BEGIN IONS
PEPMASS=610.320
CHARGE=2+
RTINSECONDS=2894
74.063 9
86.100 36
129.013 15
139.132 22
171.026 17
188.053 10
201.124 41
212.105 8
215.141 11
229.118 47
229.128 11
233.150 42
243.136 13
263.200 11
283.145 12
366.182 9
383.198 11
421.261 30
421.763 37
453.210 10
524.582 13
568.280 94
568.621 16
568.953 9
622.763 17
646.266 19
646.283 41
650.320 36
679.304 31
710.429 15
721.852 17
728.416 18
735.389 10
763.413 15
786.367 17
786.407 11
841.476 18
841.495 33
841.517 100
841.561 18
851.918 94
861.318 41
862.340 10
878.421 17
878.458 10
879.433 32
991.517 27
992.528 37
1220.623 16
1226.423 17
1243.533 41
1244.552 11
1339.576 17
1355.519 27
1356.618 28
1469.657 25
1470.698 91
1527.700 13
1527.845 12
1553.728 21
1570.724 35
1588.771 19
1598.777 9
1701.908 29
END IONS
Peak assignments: b2 (229.118), a2 (201.124), y5 (650.320), y8 (991.517), y7 (878.421), y6 (763.413)
Assignment: VEIDIAQERF 0.90
Bonds covered: 4 of 9; Source protein: DNA topoisomerase 3-alpha (TOP3A, Q13472); Location: 456-465; Species: Homo sapiens; Neutral mass: 1218.625 Da; Order not shown by the fragments: V1-E2, A6-F10

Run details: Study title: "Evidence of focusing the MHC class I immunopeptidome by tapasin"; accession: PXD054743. The sample was sourced from Homo sapiens. Non-denaturing cell lysis, MHC class I immunoaffinity purification with pan-HLA class I antibody W6/32, acid elution of peptides, fractionation into 9 peptide pools per line; DDA on a SCIEX TripleTOF 5600+. The sample: strain: LCL 721.220; material: B-lymphoblast cell line; genotype: HLA-B*44:05 with tapasin; extract: MHC class I immunoaffinity purified peptides, acid eluted; fraction: 1. Which protease was used? None; the peptides were measured undigested. The instrument in this experiment was TripleTOF 5600.